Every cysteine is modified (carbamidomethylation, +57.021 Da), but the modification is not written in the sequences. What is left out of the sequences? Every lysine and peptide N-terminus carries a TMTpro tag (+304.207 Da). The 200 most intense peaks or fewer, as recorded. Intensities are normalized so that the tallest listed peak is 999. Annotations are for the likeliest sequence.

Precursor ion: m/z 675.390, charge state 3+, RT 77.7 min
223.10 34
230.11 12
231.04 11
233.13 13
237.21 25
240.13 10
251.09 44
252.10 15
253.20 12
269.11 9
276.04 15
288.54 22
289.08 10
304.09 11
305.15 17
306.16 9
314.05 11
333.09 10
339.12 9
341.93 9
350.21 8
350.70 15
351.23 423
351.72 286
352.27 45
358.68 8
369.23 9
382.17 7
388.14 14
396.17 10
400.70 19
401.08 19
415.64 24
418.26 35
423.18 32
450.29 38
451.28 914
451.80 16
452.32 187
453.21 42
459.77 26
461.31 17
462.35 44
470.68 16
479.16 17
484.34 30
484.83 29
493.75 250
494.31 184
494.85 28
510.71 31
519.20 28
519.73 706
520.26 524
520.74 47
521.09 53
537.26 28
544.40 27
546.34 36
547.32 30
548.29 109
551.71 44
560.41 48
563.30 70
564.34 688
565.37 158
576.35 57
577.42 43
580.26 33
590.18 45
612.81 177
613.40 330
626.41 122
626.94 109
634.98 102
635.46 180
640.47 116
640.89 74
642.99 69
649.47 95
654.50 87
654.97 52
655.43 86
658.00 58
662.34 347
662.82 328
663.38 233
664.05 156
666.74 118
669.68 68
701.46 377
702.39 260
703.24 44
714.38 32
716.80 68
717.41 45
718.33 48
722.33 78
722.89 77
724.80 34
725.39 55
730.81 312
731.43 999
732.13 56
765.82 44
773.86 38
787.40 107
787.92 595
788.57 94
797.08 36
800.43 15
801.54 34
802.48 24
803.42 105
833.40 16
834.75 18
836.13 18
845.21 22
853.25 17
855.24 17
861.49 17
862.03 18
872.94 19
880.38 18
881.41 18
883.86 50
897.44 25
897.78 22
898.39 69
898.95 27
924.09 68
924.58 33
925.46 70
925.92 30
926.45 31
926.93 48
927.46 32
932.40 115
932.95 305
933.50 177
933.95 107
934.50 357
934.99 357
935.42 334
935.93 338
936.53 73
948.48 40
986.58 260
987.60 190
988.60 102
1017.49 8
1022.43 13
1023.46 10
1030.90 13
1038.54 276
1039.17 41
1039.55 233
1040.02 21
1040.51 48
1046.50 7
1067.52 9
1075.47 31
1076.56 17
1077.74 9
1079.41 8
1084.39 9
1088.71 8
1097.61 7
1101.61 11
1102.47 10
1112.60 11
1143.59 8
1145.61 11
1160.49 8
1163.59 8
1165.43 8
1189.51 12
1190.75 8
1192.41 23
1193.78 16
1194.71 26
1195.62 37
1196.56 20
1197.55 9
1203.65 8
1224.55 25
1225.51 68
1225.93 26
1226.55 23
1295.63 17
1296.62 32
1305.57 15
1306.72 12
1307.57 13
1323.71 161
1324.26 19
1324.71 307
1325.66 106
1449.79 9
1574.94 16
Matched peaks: 351.23 y3^2 | 451.28 y1 | 462.35 b5^2 | 493.75 y5^2 | 519.73 b6^2 | 546.34 y2-H2O | 548.29 a2 | 564.34 y2 | 565.37 y2 M+1 | 576.35 b2 | 612.81 b7^2 | 662.34 b8^2 | 701.46 y3 | 730.81 b9^2 | 787.92 b10^2 | 986.58 y5 | 987.60 y5 M+1 | 1038.54 b6 | 1224.55 b7 | 1323.71 b8
Best hit: RDFTVDWVHLK
Confidence in the match: secure, 99%
Mods: only the fixed ones
Elemental formula: C82[13C]14H148N20[15N]4O23
Theoretical neutral mass: 2023.1500 Da
Share of listed intensity explained: 35%
Backbone bonds with an ion: 7 of 10
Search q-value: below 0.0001
Observed mass: 2023.148 Da
Residues whose order the peaks leave open: R1-D2, F3-V5

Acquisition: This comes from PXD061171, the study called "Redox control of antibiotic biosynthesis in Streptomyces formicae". Taxonomy: Streptomyces formicae. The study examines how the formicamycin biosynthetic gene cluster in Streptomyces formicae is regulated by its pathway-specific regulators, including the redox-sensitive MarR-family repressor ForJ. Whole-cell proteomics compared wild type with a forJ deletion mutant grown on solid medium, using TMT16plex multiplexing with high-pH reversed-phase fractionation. Experimental condition: material: whole-cell biomass; medium: SFM agar; time: 5 days growth. The protease used was trypsin. Note that the data were acquired on Orbitrap Eclipse with CID fragmentation. MS2 resolution: low (0.5 m/z tolerance).